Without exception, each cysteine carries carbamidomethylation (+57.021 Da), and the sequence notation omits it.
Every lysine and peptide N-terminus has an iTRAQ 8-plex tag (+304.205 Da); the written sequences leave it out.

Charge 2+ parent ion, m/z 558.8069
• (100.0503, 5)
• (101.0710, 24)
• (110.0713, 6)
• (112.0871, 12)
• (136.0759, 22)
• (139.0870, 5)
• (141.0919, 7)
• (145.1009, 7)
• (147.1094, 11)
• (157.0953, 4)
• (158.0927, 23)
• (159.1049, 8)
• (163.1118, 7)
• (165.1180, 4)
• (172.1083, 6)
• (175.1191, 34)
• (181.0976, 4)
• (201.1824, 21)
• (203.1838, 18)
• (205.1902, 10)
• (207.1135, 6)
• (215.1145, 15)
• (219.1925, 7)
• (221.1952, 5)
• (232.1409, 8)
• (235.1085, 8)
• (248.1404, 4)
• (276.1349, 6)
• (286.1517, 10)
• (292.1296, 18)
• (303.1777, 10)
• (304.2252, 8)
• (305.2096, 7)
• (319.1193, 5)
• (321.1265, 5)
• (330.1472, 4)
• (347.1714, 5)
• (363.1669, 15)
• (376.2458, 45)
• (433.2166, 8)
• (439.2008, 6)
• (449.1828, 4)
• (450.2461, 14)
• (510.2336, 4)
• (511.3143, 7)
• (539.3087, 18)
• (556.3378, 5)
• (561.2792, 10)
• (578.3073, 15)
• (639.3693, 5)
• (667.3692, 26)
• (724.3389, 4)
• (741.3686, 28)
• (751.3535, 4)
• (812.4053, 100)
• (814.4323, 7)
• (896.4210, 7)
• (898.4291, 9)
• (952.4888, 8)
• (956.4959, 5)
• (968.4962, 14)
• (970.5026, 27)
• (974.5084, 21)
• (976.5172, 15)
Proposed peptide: AYQFAGR
Estimated confidence: 0.99
Also possible: none found
Modified residues: only the fixed ones; Chemical formula: C44[13C]7H77N14[15N]O13; Monoisotopic mass: 1115.6030 Da; Precursor error: -3.4 ppm; Intensity explained: 46%; Bonds covered: 6 of 6; Residues the ladder does not order: none
Assignments:
• (100.0503, 5) (unassigned)
• (101.0710, 24) (Q immonium)
• (110.0713, 6) (unassigned)
• (112.0871, 12) (R-NH3 immonium)
• (136.0759, 22) (Y immonium)
• (139.0870, 5) (unassigned)
• (141.0919, 7) (unassigned)
• (145.1009, 7) (unassigned)
• (147.1094, 11) (unassigned)
• (157.0953, 4) (unassigned)
• (158.0927, 23) (y1-NH3)
• (159.1049, 8) (unassigned)
• (163.1118, 7) (unassigned)
• (165.1180, 4) (unassigned)
• (172.1083, 6) (unassigned)
• (175.1191, 34) (y1)
• (181.0976, 4) (unassigned)
• (201.1824, 21) (unassigned)
• (203.1838, 18) (unassigned)
• (205.1902, 10) (unassigned)
• (207.1135, 6) (unassigned)
• (215.1145, 15) (y2-NH3)
• (219.1925, 7) (unassigned)
• (221.1952, 5) (unassigned)
• (232.1409, 8) (y2)
• (235.1085, 8) (unassigned)
• (248.1404, 4) (unassigned)
• (276.1349, 6) (int(FAG))
• (286.1517, 10) (y3-NH3)
• (292.1296, 18) (unassigned)
• (303.1777, 10) (y3)
• (304.2252, 8) (unassigned)
• (305.2096, 7) (unassigned)
• (319.1193, 5) (unassigned)
• (321.1265, 5) (unassigned)
• (330.1472, 4) (unassigned)
• (347.1714, 5) (int(QFA))
• (363.1669, 15) (unassigned)
• (376.2458, 45) (b1)
• (433.2166, 8) (y4-NH3)
• (439.2008, 6) (int(YQF))
• (449.1828, 4) (unassigned)
• (450.2461, 14) (y4)
• (510.2336, 4) (int(YQFA))
• (511.3143, 7) (a2)
• (539.3087, 18) (b2)
• (556.3378, 5) (unassigned)
• (561.2792, 10) (y5-NH3)
• (578.3073, 15) (y5)
• (639.3693, 5) (a3)
• (667.3692, 26) (b3)
• (724.3389, 4) (y6-NH3)
• (741.3686, 28) (y6)
• (751.3535, 4) (unassigned)
• (812.4053, 100) (unassigned)
• (814.4323, 7) (b4)
• (896.4210, 7) (unassigned)
• (898.4291, 9) (unassigned)
• (952.4888, 8) (unassigned)
• (956.4959, 5) (unassigned)
• (968.4962, 14) (unassigned)
• (970.5026, 27) (unassigned)
• (974.5084, 21) (unassigned)
• (976.5172, 15) (unassigned)

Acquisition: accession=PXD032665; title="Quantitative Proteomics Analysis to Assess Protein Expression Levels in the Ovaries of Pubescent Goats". In terms of species, the sample is from Capra hircus. Conditions of this sample: strain: Anhui white goat; material: ovary; itraq mix: prepubertal and pubertal ovaries. The digest was prepared with trypsin. Mass spectrometer used: Q Exactive HF.